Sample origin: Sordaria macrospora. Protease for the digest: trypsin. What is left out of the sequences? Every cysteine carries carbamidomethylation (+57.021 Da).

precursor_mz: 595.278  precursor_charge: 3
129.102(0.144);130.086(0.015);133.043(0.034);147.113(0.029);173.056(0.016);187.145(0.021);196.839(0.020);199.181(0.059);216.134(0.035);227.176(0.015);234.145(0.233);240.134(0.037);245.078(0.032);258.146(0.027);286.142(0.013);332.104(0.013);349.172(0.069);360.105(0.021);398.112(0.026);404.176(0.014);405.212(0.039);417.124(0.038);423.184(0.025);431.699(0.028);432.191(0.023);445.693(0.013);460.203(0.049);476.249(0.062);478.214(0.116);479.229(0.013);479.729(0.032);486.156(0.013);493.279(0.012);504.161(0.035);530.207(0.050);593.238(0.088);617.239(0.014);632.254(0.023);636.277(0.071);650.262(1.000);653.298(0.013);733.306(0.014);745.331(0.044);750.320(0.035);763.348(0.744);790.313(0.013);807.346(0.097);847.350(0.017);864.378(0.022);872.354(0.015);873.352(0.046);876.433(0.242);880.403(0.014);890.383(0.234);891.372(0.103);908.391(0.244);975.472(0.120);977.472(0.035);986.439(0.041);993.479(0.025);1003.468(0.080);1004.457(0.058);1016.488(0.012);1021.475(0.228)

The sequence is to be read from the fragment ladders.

Neutral precursor mass: 1782.812 Da, from m/z 595.278 at charge 3+.

y ions: C-terminus first, starting mass water plus a proton (19.018):
y1 147.113: +128.095 = K
y2 234.145: +87.032 = S
y3 349.172: +115.027 = D
y4 478.214: +129.042 = E
y5 593.238: +115.024 = D
y6 650.262: +57.024 = G
y7 763.348: +113.086 = L/I
y8 876.433: +113.085 = L/I
y9 977.472: +101.039 = T
Last y ion to MH+: 806.35 = a gap, not read here

b series, N-terminal end first, starting from the mass of a proton (1.007):
b2 258.146: +257.139 = a gap that could be E + K, or R + T
b3 405.212: +147.066 = F
b4 476.249: +71.037 = A
b5 636.277: +160.028 = C(+57.02)
b6 750.320: +114.043 = N
b7 807.346: +57.026 = G
b8 908.391: +101.045 = T
b9 1021.475: +113.084 = L/I

So far the sequence reads <257.139>FACNGTLLGDEDSK, with masses in place of the unread parts. L is written for L/I.

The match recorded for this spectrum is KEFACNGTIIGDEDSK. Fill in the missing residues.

The gap of 257.139 is KE, calculated 257.138.
Calculated mass 1782.809 Da; observed 1782.812 Da.

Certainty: almost certain
Fragment assignments:
m/z 147.113: y1 +K
m/z 234.145: y2 +S
m/z 349.172: y3 +D
m/z 478.214: y4 +E
m/z 593.238: y5 +D
m/z 650.262: y6 +G
m/z 763.348: y7 +I
m/z 876.433: y8 +I
m/z 977.472: y9 +T
m/z 258.146: b2 +KE
m/z 405.212: b3 +F
m/z 476.249: b4 +A
m/z 636.277: b5 +C
m/z 750.320: b6 +N
m/z 807.346: b7 +G
m/z 404.176: b7^2+
m/z 908.391: b8 +T
m/z 1021.475: b9 +I
m/z 129.102: y1-18
m/z 130.086: y1-17
m/z 216.134: y2-18
m/z 460.203: y4-18
m/z 632.254: y6-18
m/z 745.331: y7-18
m/z 1016.488: y10-18
m/z 240.134: b2-18
m/z 790.313: b7-17
m/z 890.383: b8-18
m/z 891.372: b8-17
m/z 445.693: b8-18^2+
m/z 1003.468: b9-18
m/z 1004.457: b9-17
m/z 880.403: a8
m/z 993.479: a9
m/z 173.056: int. GD
m/z 199.181: int. II-28
m/z 227.176: int. II
m/z 245.078: int. DE
m/z 286.142: int. IGD
m/z 332.104: int. CNG
m/z 360.105: int. DED
m/z 417.124: int. GDED
m/z 133.043: imm(C(cam))